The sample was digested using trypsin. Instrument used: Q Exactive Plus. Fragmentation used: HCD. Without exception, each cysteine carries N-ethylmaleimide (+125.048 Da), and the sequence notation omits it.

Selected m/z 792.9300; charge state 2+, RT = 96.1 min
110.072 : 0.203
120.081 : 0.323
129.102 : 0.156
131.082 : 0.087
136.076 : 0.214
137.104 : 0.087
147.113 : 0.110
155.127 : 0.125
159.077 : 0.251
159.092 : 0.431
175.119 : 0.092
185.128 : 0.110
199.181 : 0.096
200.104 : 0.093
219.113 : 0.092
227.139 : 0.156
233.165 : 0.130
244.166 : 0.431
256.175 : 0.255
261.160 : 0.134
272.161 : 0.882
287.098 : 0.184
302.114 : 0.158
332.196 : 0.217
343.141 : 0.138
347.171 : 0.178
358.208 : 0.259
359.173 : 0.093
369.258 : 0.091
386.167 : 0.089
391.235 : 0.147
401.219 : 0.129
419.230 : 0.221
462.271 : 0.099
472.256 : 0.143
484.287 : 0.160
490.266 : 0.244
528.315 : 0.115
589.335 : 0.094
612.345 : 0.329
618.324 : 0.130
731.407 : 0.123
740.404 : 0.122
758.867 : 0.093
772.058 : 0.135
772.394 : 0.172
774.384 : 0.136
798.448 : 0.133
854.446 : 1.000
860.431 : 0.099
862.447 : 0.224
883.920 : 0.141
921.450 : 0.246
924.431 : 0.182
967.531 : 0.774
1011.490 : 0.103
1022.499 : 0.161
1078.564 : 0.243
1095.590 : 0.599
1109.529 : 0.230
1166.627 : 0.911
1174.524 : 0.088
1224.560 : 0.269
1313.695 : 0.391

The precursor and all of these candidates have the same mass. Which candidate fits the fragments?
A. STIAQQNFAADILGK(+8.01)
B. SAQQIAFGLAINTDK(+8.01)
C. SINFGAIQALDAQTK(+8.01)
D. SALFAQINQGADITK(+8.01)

Select D (SALFAQINQGADITK(+8.01)).

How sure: 0.99
Assignments: [(120.081, "immonium F"), (131.082, "a2"), (155.127, "y1"), (159.077, "b2"), (185.128, "int(AL)"), (200.104, "int(AQ)"), (219.113, "int(FA)"), (233.165, "int(LF-CO)"), (244.166, "a3"), (256.175, "y2"), (261.160, "int(LF)"), (272.161, "b3"), (332.196, "int(ALF)"), (347.171, "int(FAQ)"), (369.258, "y3"), (391.235, "a4"), (401.219, "b4-H2O"), (419.230, "b4"), (462.271, "a5"), (472.256, "b5-H2O"), (484.287, "y4"), (490.266, "b5"), (612.345, "y6"), (618.324, "b6"), (731.407, "b7"), (740.404, "y7"), (854.446, "y8"), (967.531, "y9"), (1078.564, "y10-NH3"), (1095.590, "y10"), (1166.627, "y11"), (1313.695, "y12")]